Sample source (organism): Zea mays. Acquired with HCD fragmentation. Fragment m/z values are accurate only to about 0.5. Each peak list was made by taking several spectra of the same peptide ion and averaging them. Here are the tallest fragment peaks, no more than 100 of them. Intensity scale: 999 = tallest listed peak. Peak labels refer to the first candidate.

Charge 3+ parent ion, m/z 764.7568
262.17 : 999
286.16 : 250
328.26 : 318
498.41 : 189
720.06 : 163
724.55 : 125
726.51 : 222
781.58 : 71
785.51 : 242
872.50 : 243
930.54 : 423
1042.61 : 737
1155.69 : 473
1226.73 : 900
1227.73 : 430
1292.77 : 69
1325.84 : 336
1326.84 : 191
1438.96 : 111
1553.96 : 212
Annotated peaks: 262.17 (y2); 785.51 (y7); 872.50 (y8); 1042.61 (y10); 1155.69 (y11); 1226.73 (y12); 1325.84 (y13); 1438.96 (y14); 720.06 (y14^2+); 1553.96 (y15); 1227.73 (y12 isotope); 1326.84 (y13 isotope)
Candidate sequences: {"LQGLDIVDLVALLGSHTIGDSR": 0.90}
Modified residues: none
Share of listed intensity explained: 75%
Cleavages seen: 9 of 21
Residues whose order the peaks leave open: L1-V7, L13-G14, H16-D20, S21-R22